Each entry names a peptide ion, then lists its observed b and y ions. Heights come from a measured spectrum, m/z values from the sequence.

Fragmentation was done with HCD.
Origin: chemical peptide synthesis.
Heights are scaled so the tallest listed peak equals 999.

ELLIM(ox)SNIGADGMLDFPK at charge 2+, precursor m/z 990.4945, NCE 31
147.113 ... 120 [y1]
243.134 ... 999 [b2]
244.166 ... 460 [y2]
356.218 ... 719 [b3]
391.234 ... 350 [y3]
469.302 ... 70 [b4]
506.261 ... 160 [y4]
619.345 ... 110 [y5]
807.407 ... 190 [y7]
922.434 ... 70 [y8]
993.471 ... 40 [y9]
1050.492 ... 529 [y10]
1163.577 ... 140 [y11]
1277.620 ... 50 [y12]
1364.651 ... 160 [y13]

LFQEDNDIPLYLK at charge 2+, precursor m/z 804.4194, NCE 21
147.113 ... 70 [y1]
260.197 ... 190 [y2]
261.160 ... 140 [b2]
389.218 ... 180 [b3]
423.260 ... 130 [y3]
518.261 ... 100 [b4]
536.344 ... 30 [y4]
633.288 ... 70 [b5]
633.397 ... 999 [y5]
674.343 ... 659 [y11(2+)]
746.481 ... 110 [y6]
747.331 ... 30 [b6]
747.877 ... 180 [y12(2+)]
861.508 ... 80 [y7]
862.358 ... 90 [b7]
975.442 ... 200 [b8]
1090.578 ... 220 [y9]
1185.579 ... 40 [b10]
1219.620 ... 340 [y10]
1347.679 ... 150 [y11]
1348.642 ... 160 [b11]
1461.726 ... 30 [b12]

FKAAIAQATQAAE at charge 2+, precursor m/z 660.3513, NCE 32
148.060 ... 999 [y1]
219.098 ... 919 [y2]
276.171 ... 80 [b2]
290.135 ... 150 [y3]
347.208 ... 180 [b3]
365.716 ... 160 [b7(2+)]
401.235 ... 190 [b8(2+)]
418.193 ... 110 [y4]
418.245 ... 529 [b4]
451.758 ... 270 [b9(2+)]
515.788 ... 210 [b10(2+)]
519.241 ... 70 [y5]
531.329 ... 609 [b5]
551.306 ... 360 [b11(2+)]
590.278 ... 50 [y6]
602.366 ... 390 [b6]
730.425 ... 340 [b7]
801.462 ... 370 [b8]
902.509 ... 260 [b9]
1030.568 ... 160 [b10]
1101.605 ... 240 [b11]
1172.627 ... 40 [y12]

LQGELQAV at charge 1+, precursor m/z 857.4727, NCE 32
118.086 ... 70 [y1]
242.150 ... 999 [b2]
299.171 ... 410 [b3]
317.182 ... 180 [y3]
428.214 ... 639 [b4]
430.266 ... 70 [y4]
541.298 ... 170 [b5]
616.330 ... 20 [y6]
669.357 ... 80 [b6]
740.394 ... 100 [b7]

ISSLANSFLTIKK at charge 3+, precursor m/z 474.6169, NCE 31
147.113 ... 265 [y1]
201.123 ... 999 [b2]
275.208 ... 484 [y2]
288.155 ... 375 [b3]
301.715 ... 47 [y5(2+)]
375.250 ... 16 [y6(2+)]
388.292 ... 203 [y3]
401.239 ... 31 [b4]
418.766 ... 62 [y7(2+)]
472.277 ... 31 [b5]
475.787 ... 172 [y8(2+)]
489.340 ... 562 [y4]
511.306 ... 500 [y9(2+)]
567.848 ... 390 [y10(2+)]
586.320 ... 31 [b6]
602.424 ... 468 [y5]
611.364 ... 531 [y11(2+)]
654.880 ... 874 [y12(2+)]
673.352 ... 31 [b7]
749.492 ... 281 [y6]
836.524 ... 375 [y7]
950.567 ... 624 [y8]
1021.604 ... 702 [y9]
1134.688 ... 62 [y10]

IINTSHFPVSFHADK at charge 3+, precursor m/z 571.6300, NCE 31
147.113 ... 110 [y1]
227.175 ... 360 [b2]
262.140 ... 110 [y2]
333.177 ... 150 [y3]
333.682 ... 20 [b6(2+)]
341.218 ... 30 [b3]
407.216 ... 20 [b7(2+)]
450.732 ... 130 [y8(2+)]
470.236 ... 130 [y4]
524.267 ... 20 [y9(2+)]
592.796 ... 140 [y10(2+)]
617.304 ... 80 [y5]
636.312 ... 160 [y11(2+)]
666.357 ... 60 [b6]
686.836 ... 130 [y12(2+)]
704.336 ... 260 [y6]
726.375 ... 80 [b13(2+)]
743.857 ... 979 [y13(2+)]
800.399 ... 450 [y14(2+)]
803.405 ... 90 [y7]
813.425 ... 30 [b7]
900.457 ... 999 [y8]
1047.526 ... 290 [y9]
1184.585 ... 60 [y10]

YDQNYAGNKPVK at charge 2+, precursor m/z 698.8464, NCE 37
147.113 ... 410 [y1]
246.181 ... 150 [y2]
279.098 ... 330 [b2]
343.234 ... 999 [y3]
357.219 ... 60 [y7(2+)]
407.156 ... 210 [b3]
471.329 ... 230 [y4]
521.199 ... 200 [b4]
585.372 ... 50 [y5]
642.393 ... 529 [y6]
684.262 ... 70 [b5]
713.430 ... 759 [y7]
876.494 ... 370 [y8]
990.537 ... 320 [y9]
1118.595 ... 50 [y10]
1233.622 ... 70 [y11]

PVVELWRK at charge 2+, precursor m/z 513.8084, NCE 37
147.113 ... 30 [y1]
197.128 ... 549 [b2]
296.197 ... 80 [b3]
303.214 ... 40 [y2]
366.214 ... 20 [y5(2+)]
415.748 ... 30 [y6(2+)]
425.239 ... 40 [b4]
465.282 ... 20 [y7(2+)]
489.293 ... 110 [y3]
602.377 ... 240 [y4]
731.420 ... 410 [y5]
830.488 ... 999 [y6]
929.557 ... 320 [y7]

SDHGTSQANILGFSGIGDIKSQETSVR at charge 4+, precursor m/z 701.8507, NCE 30
175.119 ... 50 [y1]
340.125 ... 30 [b3]
357.146 ... 20 [b7(2+)]
361.219 ... 30 [y3]
392.665 ... 50 [b8(2+)]
397.147 ... 20 [b4]
449.686 ... 200 [b9(2+)]
462.267 ... 50 [y4]
467.751 ... 30 [y8(2+)]
506.228 ... 200 [b10(2+)]
524.293 ... 70 [y9(2+)]
581.807 ... 20 [y10(2+)]
585.226 ... 20 [b6]
610.318 ... 180 [y11(2+)]
666.859 ... 80 [y12(2+)]
695.370 ... 220 [y13(2+)]
713.285 ... 100 [b7]
719.368 ... 60 [y6]
738.886 ... 340 [y14(2+)]
784.322 ... 140 [b8]
806.400 ... 210 [y7]
812.420 ... 190 [y15(2+)]
840.931 ... 999 [y16(2+)]
897.473 ... 470 [y17(2+)]
898.365 ... 360 [b9]
934.495 ... 150 [y8]
954.015 ... 50 [y18(2+)]
1011.449 ... 210 [b10]
1047.579 ... 80 [y9]
1124.533 ... 20 [b11]
1162.606 ... 30 [y10]
1181.555 ... 40 [b12]
1219.628 ... 140 [y11]
1332.712 ... 20 [y12]
1389.733 ... 20 [y13]

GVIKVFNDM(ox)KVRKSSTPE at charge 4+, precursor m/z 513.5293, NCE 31
148.060 ... 210 [y1]
157.097 ... 240 [b2]
245.113 ... 999 [y2]
270.181 ... 40 [b3]
346.161 ... 20 [y3]
393.545 ... 40 [y10(3+)]
398.276 ... 30 [b4]
437.245 ... 10 [b8(2+)]
452.248 ... 10 [y8(2+)]
497.345 ... 110 [b5]
516.296 ... 40 [y9(2+)]
540.308 ... 20 [b14(3+)]
551.947 ... 40 [y14(3+)]
569.319 ... 40 [b15(3+)]
589.814 ... 60 [y10(2+)]
594.645 ... 330 [y15(3+)]
603.001 ... 649 [b16(3+)]
624.344 ... 40 [b11(2+)]
632.340 ... 709 [y16(3+)]
635.352 ... 60 [b17(3+)]
644.413 ... 50 [b6]
647.327 ... 120 [y11(2+)]
704.348 ... 110 [y12(2+)]
777.883 ... 170 [y13(2+)]
827.417 ... 340 [y14(2+)]
873.483 ... 60 [b8]
891.464 ... 40 [y15(2+)]

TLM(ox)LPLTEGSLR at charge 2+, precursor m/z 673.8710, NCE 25
175.119 ... 10 [y1]
215.139 ... 90 [b2]
362.174 ... 420 [b3]
432.257 ... 50 [y4]
436.745 ... 90 [y8(2+)]
475.258 ... 160 [b4]
493.287 ... 20 [y9(2+)]
561.299 ... 40 [y5]
566.805 ... 190 [y10(2+)]
572.311 ... 20 [b5]
623.347 ... 20 [y11(2+)]
662.347 ... 60 [y6]
775.431 ... 30 [y7]
872.484 ... 999 [y8]
985.568 ... 200 [y9]
1132.603 ... 120 [y10]

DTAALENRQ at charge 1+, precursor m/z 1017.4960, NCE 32
147.076 ... 30 [y1]
288.119 ... 80 [b3]
303.178 ... 40 [y2]
359.156 ... 310 [b4]
417.220 ... 370 [y3]
472.240 ... 110 [b5]
601.283 ... 70 [b6]
801.421 ... 50 [y7]
871.427 ... 200 [b8]
902.469 ... 999 [y8]